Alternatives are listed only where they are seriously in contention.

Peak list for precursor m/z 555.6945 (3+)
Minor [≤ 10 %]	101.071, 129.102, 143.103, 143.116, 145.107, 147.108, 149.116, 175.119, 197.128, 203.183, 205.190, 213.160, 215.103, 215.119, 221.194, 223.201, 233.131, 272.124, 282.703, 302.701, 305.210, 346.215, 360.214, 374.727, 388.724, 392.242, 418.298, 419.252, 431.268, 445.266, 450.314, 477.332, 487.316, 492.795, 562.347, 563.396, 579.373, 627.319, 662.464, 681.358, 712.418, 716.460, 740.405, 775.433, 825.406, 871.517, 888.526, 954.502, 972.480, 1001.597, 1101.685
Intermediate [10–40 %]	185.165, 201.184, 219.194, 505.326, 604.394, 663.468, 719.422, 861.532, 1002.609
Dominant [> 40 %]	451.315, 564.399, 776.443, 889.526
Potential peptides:
  [+304.2054]-SLVDGILVLK[+304.2054] (very high, 99%)
Chemical formula: C63[13C]14H137N17[15N]2O20; Calculated mass: 1664.0698 Da; Mass error: -4.9 ppm; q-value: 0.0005; Protein match: Uncharacterized protein (PHATRDRAFT_43309, B7FRU0); Protein's organism: Phaeodactylum tricornutum; Neutral mass: 1664.062 Da
Ions assigned: {"internal-LV-CO": 185.165, "internal-LV": 213.160, "internal-VD": 215.103, "internal-VDG": 272.124, "y(2)++": 282.703, "intact tag": 305.210, "b(1)": 392.242, "y(1)": 451.315, "a(2)": 477.332, "b(2)-H2O": 487.316, "b(2)": 505.326, "y(2)": 564.399, "b(3)": 604.394, "y(3)": 663.468, "b(4)": 719.422, "b(5)": 776.443, "a(6)": 861.532, "b(6)-H2O": 871.517, "b(6)": 889.526, "b(7)": 1002.609, "b(8)": 1101.685}

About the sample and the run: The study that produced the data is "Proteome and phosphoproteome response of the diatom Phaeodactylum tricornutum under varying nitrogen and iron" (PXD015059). Derived from Phaeodactylum tricornutum. Protein digestion was performed with trypsin. Which instrument? LTQ Orbitrap Velos.